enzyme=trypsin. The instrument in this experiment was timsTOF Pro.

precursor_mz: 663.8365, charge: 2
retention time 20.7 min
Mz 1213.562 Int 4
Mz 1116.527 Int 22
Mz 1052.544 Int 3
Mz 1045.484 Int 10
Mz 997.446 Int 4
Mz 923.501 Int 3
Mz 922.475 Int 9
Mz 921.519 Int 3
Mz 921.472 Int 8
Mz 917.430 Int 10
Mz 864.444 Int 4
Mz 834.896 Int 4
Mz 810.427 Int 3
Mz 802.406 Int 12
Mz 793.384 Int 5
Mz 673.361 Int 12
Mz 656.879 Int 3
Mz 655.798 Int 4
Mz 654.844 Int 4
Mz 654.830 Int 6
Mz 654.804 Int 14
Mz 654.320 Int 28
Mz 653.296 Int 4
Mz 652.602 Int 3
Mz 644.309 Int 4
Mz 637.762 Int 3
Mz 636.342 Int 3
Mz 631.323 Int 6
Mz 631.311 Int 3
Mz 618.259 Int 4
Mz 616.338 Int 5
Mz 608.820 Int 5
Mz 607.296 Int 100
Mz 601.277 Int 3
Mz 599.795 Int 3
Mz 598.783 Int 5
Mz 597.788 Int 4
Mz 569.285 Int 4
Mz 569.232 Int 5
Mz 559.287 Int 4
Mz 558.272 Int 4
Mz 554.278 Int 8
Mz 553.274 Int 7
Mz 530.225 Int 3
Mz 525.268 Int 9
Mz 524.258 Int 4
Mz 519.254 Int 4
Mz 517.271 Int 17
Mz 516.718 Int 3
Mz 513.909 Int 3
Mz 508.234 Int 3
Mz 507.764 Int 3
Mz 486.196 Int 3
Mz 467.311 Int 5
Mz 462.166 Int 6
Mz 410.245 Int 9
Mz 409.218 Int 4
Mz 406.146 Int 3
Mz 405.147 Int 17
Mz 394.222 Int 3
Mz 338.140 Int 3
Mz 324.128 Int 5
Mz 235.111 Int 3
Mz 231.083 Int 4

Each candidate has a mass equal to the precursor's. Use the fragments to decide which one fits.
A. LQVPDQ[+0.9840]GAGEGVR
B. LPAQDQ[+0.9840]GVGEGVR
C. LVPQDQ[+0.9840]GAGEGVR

B, which is LPAQDQ[+0.9840]GVGEGVR.

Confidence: firm, 99%
Peak annotations: {"517.271": "y5", "616.338": "y6", "673.361": "y7", "802.406": "y8", "917.430": "y9", "1045.484": "y10", "1116.527": "y11", "1213.562": "y12", "607.296": "y12^2+", "410.245": "b4", "525.268": "b5", "654.320": "b6", "598.783": "y12-NH3^2+", "508.234": "b5-NH3", "793.384": "b8-NH3", "654.830": "p-H2O^2+"}